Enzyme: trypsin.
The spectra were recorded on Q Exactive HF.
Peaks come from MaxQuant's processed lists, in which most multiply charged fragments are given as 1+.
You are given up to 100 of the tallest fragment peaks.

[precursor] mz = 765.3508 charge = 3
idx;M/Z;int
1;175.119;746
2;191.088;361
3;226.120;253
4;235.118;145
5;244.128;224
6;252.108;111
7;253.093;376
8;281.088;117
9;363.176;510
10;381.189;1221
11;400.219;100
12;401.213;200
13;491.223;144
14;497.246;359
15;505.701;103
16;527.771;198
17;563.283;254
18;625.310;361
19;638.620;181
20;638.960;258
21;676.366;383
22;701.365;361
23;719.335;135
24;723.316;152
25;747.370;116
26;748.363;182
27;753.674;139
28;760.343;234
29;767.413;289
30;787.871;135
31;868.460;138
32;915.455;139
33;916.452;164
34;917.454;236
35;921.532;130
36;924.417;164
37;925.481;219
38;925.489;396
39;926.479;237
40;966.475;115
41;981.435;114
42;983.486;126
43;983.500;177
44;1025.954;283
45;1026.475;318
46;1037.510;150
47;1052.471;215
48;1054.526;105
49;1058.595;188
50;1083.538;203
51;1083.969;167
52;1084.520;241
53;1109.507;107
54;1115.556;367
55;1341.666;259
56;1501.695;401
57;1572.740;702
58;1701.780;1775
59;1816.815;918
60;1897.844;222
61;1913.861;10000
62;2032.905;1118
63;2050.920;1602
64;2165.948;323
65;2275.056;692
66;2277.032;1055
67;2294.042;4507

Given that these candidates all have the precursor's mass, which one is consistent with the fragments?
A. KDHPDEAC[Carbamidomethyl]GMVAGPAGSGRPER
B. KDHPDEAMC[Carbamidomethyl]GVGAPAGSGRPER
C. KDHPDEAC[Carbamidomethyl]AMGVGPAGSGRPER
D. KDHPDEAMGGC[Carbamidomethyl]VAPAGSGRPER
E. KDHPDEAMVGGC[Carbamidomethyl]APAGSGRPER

Option: A; peptide: KDHPDEAC[Carbamidomethyl]GMVAGPAGSGRPER. Matched b and y ion counts: 19 for A, 16 for B, 16 for C, 14 for D and 14 for E.

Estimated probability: 99%
Assigned peaks:
y1: 175.119
b2-H2O: 226.120
internal-HP: 235.118
b2: 244.128
internal-DH: 253.093
b3-H2O: 363.176
b3: 381.189
y3: 401.213
b9++: 505.701
y11++: 527.771
y19+++: 638.620
y19+++ 13C: 638.960
y6: 701.365
y9: 926.479
y10-NH3: 966.475
y10: 983.500
y20++: 1025.954
y11-NH3: 1037.510
y11: 1054.526
y14: 1341.666
y15: 1501.695
y16: 1572.740
y17: 1701.780
y18: 1816.815
y19: 1913.861
y20-H2O: 2032.905
y20: 2050.920
y21: 2165.948
parent: 2294.042